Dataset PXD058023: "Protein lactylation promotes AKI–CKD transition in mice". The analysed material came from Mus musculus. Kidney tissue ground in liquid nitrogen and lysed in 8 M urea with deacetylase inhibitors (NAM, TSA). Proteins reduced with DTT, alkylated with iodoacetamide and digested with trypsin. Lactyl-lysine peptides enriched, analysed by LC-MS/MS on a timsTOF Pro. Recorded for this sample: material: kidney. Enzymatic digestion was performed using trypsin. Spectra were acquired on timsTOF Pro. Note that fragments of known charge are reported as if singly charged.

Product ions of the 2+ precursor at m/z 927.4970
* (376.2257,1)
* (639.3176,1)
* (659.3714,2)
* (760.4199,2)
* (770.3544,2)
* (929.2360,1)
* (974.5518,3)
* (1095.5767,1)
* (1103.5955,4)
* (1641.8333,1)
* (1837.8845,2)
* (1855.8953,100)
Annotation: 659.3714 [y7]; 760.4199 [y8]; 974.5518 [y9]; 1103.5955 [y10]; 1641.8333 [y14]; 376.2257 [b3]
Interpretation: VIYDFIEK(+86.04)TGGVEAVK
Reliability: 0.40